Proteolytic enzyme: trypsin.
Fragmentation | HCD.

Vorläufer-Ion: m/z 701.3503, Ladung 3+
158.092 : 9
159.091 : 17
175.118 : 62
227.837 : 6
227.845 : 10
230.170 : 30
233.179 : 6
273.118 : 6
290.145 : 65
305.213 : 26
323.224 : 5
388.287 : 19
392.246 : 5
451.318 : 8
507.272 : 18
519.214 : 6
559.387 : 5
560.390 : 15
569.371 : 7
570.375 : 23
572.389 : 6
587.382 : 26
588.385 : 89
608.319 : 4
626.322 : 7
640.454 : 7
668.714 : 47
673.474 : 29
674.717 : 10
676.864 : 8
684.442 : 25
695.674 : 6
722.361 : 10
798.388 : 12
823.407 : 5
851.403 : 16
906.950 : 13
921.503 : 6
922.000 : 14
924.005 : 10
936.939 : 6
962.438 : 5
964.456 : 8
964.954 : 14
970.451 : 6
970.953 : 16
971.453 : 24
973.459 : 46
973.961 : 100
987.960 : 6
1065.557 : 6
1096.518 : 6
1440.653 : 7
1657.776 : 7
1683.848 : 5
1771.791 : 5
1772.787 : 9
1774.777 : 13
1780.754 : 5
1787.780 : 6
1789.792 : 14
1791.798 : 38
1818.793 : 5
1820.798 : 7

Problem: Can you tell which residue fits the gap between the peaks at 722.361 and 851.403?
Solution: Subtraction gives 129.042, which matches the residue mass of glutamate (E) (129.043).

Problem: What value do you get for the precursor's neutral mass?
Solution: 2101.029 Da, from (m/z − 1.00728) × 3.

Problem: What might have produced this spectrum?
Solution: [+304.2071]-SDTNEWNK[+304.2071]NDDR (prob. 99%)

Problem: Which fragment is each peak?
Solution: 175.12 y1+, 290.15 y2+, 519.21 y4+, 1065.56 y6+, 626.32 y7++, 798.39 y10++, 392.25 b1+, 507.27 b2+, 608.32 b3+, 722.36 b4+, 851.40 b5+, 906.95 b10++, 964.46 b11++, 158.09 y1-NH3+, 273.12 y2-NH3+, 823.41 a5+, 695.67 precursor-NH3+++, 159.09 Imm-W, 305.21 whole tag, 964.95 b11++ 13C

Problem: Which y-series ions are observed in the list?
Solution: y1, y2, y4, y6, y7 and y10.

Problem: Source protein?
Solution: Ankycorbin (RAI14, Q9P0K7), residues 11 to 22.